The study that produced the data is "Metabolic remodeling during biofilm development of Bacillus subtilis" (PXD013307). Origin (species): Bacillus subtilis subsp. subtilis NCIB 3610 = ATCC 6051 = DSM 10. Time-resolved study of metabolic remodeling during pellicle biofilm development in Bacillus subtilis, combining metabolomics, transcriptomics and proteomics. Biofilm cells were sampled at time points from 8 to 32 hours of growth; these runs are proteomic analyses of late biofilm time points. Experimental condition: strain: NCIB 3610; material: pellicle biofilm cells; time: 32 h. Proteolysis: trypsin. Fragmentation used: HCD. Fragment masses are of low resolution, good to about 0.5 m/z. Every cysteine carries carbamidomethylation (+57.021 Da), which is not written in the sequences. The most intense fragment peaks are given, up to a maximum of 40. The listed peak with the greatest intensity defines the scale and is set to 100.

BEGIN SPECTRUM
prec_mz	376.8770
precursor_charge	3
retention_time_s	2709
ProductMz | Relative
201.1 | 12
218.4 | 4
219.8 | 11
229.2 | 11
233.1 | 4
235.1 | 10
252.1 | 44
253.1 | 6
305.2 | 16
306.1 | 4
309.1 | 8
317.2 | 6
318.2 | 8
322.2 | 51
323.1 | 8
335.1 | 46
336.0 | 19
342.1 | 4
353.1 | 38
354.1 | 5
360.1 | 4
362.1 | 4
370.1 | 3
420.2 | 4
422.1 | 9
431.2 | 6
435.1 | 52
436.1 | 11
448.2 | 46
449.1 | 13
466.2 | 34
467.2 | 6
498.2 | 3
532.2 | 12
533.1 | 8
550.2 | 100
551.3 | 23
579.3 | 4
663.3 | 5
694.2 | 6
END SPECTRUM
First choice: NHTIIDLFR
Certainty: firm
Modified residues: none
Elemental formula: C51H81N15O14
Monoisotopic mass: 1127.6087 Da
Precursor error: +0.4 ppm
Bond coverage: 6 of 8
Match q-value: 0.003
Protein match: Plipastatin synthase subunit E (ppsE, O31827)
Protein positions: 475-483
Organism: Bacillus subtilis
Measured neutral mass: 1127.609 Da
Peak assignments: 322.2 [y2], 435.1 [y3], 550.2 [y4], 663.3 [y5], 252.1 [b2], 353.1 [b3], 466.2 [b4], 579.3 [b5], 694.2 [b6], 235.1 [b2-NH3], 335.1 [b3-H2O], 448.2 [b4-H2O], 354.1 [b3 isotope], 436.1 [y3 isotope], 449.1 [b4-H2O isotope], 467.2 [b4 isotope], 551.3 [y4 isotope]